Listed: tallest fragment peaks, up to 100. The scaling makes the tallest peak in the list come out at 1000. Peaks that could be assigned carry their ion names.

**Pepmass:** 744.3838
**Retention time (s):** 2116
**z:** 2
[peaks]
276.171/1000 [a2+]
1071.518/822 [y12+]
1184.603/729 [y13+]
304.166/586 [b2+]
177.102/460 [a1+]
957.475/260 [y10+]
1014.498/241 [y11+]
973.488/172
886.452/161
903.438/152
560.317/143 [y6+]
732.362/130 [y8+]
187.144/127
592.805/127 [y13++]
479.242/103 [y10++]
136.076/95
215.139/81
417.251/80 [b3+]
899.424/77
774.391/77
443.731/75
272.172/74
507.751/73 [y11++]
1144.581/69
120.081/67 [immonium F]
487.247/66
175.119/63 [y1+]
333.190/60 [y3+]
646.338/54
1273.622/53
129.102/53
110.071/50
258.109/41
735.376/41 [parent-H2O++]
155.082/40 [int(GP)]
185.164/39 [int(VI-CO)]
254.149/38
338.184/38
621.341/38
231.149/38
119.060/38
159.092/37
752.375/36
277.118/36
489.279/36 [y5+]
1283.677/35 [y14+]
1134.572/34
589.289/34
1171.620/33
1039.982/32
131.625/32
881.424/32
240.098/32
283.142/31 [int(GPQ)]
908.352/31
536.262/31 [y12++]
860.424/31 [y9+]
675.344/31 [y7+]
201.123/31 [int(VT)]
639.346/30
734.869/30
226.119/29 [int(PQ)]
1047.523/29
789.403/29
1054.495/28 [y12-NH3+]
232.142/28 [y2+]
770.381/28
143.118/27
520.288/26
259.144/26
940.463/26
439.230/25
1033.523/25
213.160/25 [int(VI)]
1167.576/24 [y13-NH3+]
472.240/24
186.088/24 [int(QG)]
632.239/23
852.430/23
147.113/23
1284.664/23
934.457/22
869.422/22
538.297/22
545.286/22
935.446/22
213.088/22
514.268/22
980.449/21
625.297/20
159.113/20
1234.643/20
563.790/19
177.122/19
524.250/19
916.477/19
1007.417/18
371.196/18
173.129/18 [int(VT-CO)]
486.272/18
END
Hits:
1. [Carbamidomethyl]-FVIGGPQGDAGVTGR	moderate
Neutral mass: 1486.753 Da

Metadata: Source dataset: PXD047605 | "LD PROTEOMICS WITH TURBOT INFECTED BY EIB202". Biological source: Scophthalmus maximus. Liver homogenised in sucrose buffer, lipid droplets purified by ultracentrifugation and washing, proteins extracted; 4D label-free LC-MS/MS on Q Exactive HF. Sample details: material: liver lipid droplets; time: 48 hours post-injection; treatment: PBS injection (control). The proteins had been digested by trypsin. MS instrument: Q Exactive HF | fragmentation: HCD.